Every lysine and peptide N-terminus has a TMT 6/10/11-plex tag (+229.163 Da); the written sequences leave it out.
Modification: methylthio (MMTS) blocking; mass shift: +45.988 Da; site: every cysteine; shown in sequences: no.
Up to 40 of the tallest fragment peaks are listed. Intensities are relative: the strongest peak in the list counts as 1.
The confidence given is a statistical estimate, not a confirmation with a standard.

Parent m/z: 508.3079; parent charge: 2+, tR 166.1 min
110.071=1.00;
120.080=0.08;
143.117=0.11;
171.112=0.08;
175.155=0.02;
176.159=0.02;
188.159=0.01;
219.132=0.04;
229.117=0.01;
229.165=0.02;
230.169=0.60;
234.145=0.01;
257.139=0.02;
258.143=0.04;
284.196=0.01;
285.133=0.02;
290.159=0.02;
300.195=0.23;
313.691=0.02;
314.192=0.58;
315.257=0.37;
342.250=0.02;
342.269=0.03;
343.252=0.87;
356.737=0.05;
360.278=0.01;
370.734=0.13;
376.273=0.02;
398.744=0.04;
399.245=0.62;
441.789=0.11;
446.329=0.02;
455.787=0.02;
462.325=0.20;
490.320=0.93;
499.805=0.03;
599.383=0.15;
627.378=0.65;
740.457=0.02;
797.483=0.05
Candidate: LFHLGLS [confident]
Chemical formula: C46[13C]4H79N10[15N]O11 | Theoretical neutral mass: 1014.6065 Da | Mass error: -5.2 ppm | Cleavages seen: 6 of 6 | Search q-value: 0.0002 | From protein: Sulfide:quinone oxidoreductase, mitochondrial (Sqor, A0A9K3Y7D1) | Position in protein: 444-450 | Species: Rattus norvegicus | Precursor neutral mass: 1014.601 Da | Order not shown by the fragments: none
Peaks accounted for: 110.071 immonium H | 490.320 b2 | 343.252 b1 | 627.378 b3 | 399.245 b5(2+) | 230.169 intact tag | 315.257 a1 | 462.325 a2 | 599.383 a3 | 370.734 b4(2+) | 143.117 int LG-28 | 120.080 immonium F | 171.112 int LG | 797.483 b5 | 219.132 y2 | 258.143 y3-18 | 285.133 int FH | 257.139 int FH-28 | 740.457 b4 | 455.787 b6(2+) | 284.196 int LGL

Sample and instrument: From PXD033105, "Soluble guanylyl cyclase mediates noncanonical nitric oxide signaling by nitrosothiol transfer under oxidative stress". Species listed for the study: Mus musculus and Rattus norvegicus. The peptides result from digestion with trypsin. Source instrument: Q Exactive HF.